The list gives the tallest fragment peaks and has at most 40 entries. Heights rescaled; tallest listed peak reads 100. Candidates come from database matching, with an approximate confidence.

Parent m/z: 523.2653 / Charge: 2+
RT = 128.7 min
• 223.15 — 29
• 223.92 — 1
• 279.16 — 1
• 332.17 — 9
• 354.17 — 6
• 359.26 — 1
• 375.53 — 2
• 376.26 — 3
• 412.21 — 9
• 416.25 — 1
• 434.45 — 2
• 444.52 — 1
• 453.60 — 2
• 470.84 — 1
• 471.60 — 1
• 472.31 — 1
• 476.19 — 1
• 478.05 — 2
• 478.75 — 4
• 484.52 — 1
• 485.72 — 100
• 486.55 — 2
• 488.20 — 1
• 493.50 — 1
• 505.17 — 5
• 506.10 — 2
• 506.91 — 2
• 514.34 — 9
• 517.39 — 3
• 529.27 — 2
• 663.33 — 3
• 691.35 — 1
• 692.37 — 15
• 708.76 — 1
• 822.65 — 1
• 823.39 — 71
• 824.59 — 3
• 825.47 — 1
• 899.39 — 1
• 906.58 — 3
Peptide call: [TMT6plex]-EIGYMFG
Probability: 0.98
Formula: C46[13C]4H73N8[15N]O13S; Monoisotopic mass: 1044.5153 Da; Error: +0.7 ppm; Intensity explained: 43%; Backbone bonds with an ion: 3 of 6; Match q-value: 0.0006; Specificity: one end was not made by the enzyme; Residues the ladder does not order: E1-G3, F6-G7
Fragment matches: 223.15 = y2, 354.17 = y3, 514.34 = parent-H2O²⁺, 517.39 = y4, 692.37 = b4, 823.39 = b5

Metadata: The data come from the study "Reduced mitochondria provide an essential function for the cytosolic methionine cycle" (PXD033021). The sample originates from Paratrimastix pyriformis. Sample details: material: cells; tmt channels: differential centrifugation subcellular fractions (LOPIT). enzyme=trypsin. The instrument in this experiment was Orbitrap Fusion; ions were fragmented by CID. Low-resolution MS/MS; allow 0.5 m/z on fragment masses.